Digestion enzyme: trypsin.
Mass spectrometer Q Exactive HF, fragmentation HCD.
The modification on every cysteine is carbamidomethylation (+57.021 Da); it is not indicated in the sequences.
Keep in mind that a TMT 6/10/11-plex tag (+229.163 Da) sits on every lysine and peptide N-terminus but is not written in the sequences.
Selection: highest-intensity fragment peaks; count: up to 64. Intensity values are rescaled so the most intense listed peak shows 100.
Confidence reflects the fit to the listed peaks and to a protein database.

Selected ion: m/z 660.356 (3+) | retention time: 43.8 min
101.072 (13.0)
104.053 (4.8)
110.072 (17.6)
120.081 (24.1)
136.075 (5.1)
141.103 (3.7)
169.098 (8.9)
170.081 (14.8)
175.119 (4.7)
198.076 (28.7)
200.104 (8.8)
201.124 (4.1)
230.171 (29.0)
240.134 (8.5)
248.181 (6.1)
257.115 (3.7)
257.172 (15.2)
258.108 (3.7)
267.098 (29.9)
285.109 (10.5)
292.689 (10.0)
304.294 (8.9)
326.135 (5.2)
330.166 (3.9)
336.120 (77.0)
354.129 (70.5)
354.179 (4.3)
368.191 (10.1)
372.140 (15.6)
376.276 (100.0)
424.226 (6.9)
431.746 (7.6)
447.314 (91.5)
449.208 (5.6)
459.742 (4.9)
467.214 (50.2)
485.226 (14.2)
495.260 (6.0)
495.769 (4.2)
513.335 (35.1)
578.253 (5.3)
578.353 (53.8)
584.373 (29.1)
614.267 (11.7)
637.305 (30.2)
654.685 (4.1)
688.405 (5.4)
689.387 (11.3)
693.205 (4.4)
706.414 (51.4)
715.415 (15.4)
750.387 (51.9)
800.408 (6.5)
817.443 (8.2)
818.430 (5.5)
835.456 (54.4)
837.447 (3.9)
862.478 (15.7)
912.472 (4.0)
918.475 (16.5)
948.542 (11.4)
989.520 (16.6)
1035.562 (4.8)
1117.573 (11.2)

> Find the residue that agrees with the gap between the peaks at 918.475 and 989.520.
A gap of 71.045 fits alanine (A), residue mass 71.037.

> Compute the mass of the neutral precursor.
Evaluating 3 × (m/z − 1.00728) gives 1978.046 Da.

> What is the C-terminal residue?
Lysine [K].

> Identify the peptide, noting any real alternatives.
YEDIPAAQFMAHK [99%]

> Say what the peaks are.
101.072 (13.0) Q immonium
104.053 (4.8) M immonium
110.072 (17.6) H immonium
120.081 (24.1) F immonium
136.075 (5.1) Y immonium
141.103 (3.7) unassigned
169.098 (8.9) unassigned
170.081 (14.8) unassigned
175.119 (4.7) unassigned
198.076 (28.7) unassigned
200.104 (8.8) unassigned
201.124 (4.1) unassigned
230.171 (29.0) whole tag
240.134 (8.5) int. PAA
248.181 (6.1) unassigned
257.115 (3.7) unassigned
257.172 (15.2) y2 2+
258.108 (3.7) unassigned
267.098 (29.9) unassigned
285.109 (10.5) unassigned
292.689 (10.0) y3 2+
304.294 (8.9) unassigned
326.135 (5.2) unassigned
330.166 (3.9) unassigned
336.120 (77.0) unassigned
354.129 (70.5) unassigned
354.179 (4.3) unassigned
368.191 (10.1) int. PAAQ
372.140 (15.6) unassigned
376.276 (100.0) y1
424.226 (6.9) unassigned
431.746 (7.6) y5 2+
447.314 (91.5) unassigned
449.208 (5.6) unassigned
459.742 (4.9) unassigned
467.214 (50.2) unassigned
485.226 (14.2) unassigned
495.260 (6.0) unassigned
495.769 (4.2) y6 2+
513.335 (35.1) y2
578.253 (5.3) unassigned
578.353 (53.8) unassigned
584.373 (29.1) y3
614.267 (11.7) unassigned
637.305 (30.2) b3
654.685 (4.1) p-NH3 3+
688.405 (5.4) unassigned
689.387 (11.3) unassigned
693.205 (4.4) unassigned
706.414 (51.4) unassigned
715.415 (15.4) y4
750.387 (51.9) b4
800.408 (6.5) unassigned
817.443 (8.2) unassigned
818.430 (5.5) unassigned
835.456 (54.4) unassigned
837.447 (3.9) unassigned
862.478 (15.7) y5
912.472 (4.0) unassigned
918.475 (16.5) b6
948.542 (11.4) unassigned
989.520 (16.6) b7
1035.562 (4.8) unassigned
1117.573 (11.2) b8

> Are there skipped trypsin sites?
It has none.

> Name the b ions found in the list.
b3, b4, b6, b7 and b8.

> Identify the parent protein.
Kelch-like ECH-associated protein 1 (Keap1, P57790), residues 85 to 97.